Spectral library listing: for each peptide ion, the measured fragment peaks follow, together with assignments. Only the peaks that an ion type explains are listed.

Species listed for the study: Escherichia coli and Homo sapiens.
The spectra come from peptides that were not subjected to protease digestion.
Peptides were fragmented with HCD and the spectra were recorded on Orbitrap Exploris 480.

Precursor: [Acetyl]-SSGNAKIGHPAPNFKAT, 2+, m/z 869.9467
212.103: I = 16 "int. PN"
256.093: I = 11 "b(3)-H2O"
259.104: I = 16 "int. SGN"
276.171: I = 16 "int. FK"
319.198: I = 24 "y(3)"
359.171: I = 21 "int. PNF"
388.146: I = 22 "b(4)"
459.183: I = 46 "b(5)"
487.267: I = 36 "int. PNFK"
558.303: I = 21 "int. PNFKA"
655.354: I = 20 "int. PAPNFK"
677.362: I = 62 "y(6)"
682.352: I = 13 "b(7)-H2O"
700.362: I = 37 "b(7)"
710.856: I = 15 "b(14)²⁺"
757.386: I = 17 "b(8)"
766.388: I = 10 "b(15)-NH3²⁺"
774.900: I = 61 "b(15)²⁺"
796.420: I = 10 "y(16)-H2O²⁺"
801.413: I = 42 "b(16)-H2O²⁺"
810.417: I = 54 "b(16)²⁺"
845.451: I = 70 "y(8)"
860.944: I = 18 "precursor-H2O²⁺"
861.438: I = 28 "precursor-NH3²⁺"
866.448: I = 32 "a(9)"
894.442: I = 100 "b(9)"
1034.537: I = 18 "a(11)"
1039.531: I = 45 "y(10)"
1062.532: I = 91 "b(11)"
1152.617: I = 33 "y(11)"
1273.629: I = 13 "b(13)"
1280.711: I = 19 "y(12)"
1420.702: I = 15 "b(14)"
Confidence in the match: firm